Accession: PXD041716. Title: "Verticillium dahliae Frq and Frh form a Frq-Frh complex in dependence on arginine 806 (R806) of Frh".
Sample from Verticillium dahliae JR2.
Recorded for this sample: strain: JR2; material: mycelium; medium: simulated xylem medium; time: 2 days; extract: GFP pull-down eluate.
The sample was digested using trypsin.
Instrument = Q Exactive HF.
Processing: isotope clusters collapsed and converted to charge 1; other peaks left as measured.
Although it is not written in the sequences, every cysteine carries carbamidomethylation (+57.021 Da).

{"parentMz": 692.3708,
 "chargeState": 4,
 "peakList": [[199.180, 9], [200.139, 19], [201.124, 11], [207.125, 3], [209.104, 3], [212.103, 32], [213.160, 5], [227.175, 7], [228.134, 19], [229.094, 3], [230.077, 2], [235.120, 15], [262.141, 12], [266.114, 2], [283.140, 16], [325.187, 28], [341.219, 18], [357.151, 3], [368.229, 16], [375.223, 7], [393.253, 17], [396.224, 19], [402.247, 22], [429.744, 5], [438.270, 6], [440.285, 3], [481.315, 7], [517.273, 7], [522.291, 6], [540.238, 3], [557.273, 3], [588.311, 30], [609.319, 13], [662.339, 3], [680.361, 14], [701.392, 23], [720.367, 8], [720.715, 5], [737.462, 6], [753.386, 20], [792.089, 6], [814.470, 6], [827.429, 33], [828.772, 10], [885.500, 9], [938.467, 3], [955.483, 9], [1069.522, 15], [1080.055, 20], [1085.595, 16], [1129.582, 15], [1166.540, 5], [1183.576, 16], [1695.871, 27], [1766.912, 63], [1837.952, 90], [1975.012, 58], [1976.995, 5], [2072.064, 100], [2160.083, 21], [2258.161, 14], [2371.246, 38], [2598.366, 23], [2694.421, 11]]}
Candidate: APNLIVSPHAAGGRPQDAEALIADNLR
How sure: high, 99%
Modified residues: none
Formula: C119H196N38O38
Error: -1.1 ppm
Cleavages seen: 16 of 26
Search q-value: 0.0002
Precursor neutral mass: 2765.454 Da
Order not fixed by the main ion series: A1-P2, G12-D17, A18-A20, N25-R27
Peak identities: 199.18 [int. LI-28], 200.14 [int. NL-28], 207.13 [int. PH-28], 209.10 [int. HA], 212.10 [int. PN], 213.16 [int. IV], 227.18 [int. LI], 228.13 [int. NL], 230.08 [int. DN], 235.12 [int. PH], 266.11 [b3-17], 283.14 [b3], 325.19 [int. PNL], 341.22 [int. NLI], 368.23 [a4], 396.22 [b4], 402.25 [y3], 438.27 [int. PNLI], 440.29 [int. NLIV], 517.27 [y4], 588.31 [y5], 701.39 [y6], 720.37 [y21^3], 753.39 [y22^3], 814.47 [y7], 828.77 [y24^3], 1080.06 [y21^2], 1085.60 [y10], 1129.58 [y22^2], 1695.87 [y16], 1766.91 [y17], 1837.95 [y18], 1975.01 [y19], 2072.06 [y20], 2258.16 [y22], 2371.25 [y23], 2598.37 [y25]